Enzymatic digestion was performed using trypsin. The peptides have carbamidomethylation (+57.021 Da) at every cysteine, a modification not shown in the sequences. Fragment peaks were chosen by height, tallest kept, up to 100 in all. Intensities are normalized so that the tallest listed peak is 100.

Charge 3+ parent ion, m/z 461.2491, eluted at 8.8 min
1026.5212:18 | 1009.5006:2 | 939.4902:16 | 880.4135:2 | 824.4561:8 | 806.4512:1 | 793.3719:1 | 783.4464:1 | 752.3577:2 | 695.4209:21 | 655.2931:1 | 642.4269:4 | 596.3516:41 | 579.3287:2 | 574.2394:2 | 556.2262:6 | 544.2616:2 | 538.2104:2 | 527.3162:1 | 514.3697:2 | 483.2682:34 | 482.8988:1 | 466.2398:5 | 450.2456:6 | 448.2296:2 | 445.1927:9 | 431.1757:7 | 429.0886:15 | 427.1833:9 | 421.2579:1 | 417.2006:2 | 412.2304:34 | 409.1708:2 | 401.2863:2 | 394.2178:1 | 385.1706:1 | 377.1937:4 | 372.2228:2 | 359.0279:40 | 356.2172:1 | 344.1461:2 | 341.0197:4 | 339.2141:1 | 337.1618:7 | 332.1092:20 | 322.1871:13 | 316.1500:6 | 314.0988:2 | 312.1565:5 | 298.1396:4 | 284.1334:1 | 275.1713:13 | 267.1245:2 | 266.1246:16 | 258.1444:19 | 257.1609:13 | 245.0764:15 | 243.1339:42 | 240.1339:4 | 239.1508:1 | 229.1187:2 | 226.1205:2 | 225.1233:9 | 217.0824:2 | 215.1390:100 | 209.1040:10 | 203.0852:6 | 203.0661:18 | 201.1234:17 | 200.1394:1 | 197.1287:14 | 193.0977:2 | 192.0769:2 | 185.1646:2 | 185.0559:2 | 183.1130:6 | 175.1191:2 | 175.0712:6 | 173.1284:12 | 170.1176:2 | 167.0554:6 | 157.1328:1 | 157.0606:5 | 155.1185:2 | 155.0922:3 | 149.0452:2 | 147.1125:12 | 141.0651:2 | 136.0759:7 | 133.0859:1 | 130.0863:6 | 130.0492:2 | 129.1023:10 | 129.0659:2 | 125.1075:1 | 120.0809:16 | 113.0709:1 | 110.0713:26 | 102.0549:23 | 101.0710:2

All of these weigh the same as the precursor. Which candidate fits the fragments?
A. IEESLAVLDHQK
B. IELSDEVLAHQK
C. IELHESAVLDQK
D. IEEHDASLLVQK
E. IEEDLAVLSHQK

Option: B; peptide: IELSDEVLAHQK.

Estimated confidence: almost certain, 99%
Peak annotations: 101.0710 [Imm-Q], 102.0549 [Imm-E], 110.0713 [Imm-H], 129.1023 [y1-H2O], 130.0863 [y1-NH3], 147.1125 [y1], 173.1284 [LS-CO internal], 175.0712 [SD-CO internal], 183.1130 [LS-H2O internal], 185.0559 [SD-H2O internal], 201.1234 [LS internal], 203.0661 [SD internal], 209.1040 [AH internal], 215.1390 [a2], 217.0824 [DE-CO internal], 225.1233 [b2-H2O], 229.1187 [EV internal], 243.1339 [b2], 245.0764 [DE internal], 257.1609 [y2-H2O], 258.1444 [y2-NH3], 266.1246 [HQ internal], 275.1713 [y2], 298.1396 [LSD-H2O internal], 314.0988 [SDE-H2O internal], 316.1500 [LSD internal], 322.1871 [LAH internal], 332.1092 [SDE internal], 337.1618 [AHQ internal], 344.1461 [DEV internal], 356.2172 [b3], 394.2178 [y3-H2O], 412.2304 [y3], 421.2579 [VLAH internal], 431.1757 [SDEV internal], 445.1927 [ELSD internal], 450.2456 [LAHQ internal], 466.2398 [y4-NH3], 483.2682 [y4], 579.3287 [y5-NH3], 596.3516 [y5], 695.4209 [y6], 806.4512 [y7-H2O], 824.4561 [y7], 939.4902 [y8], 1009.5006 [y9-NH3], 1026.5212 [y9]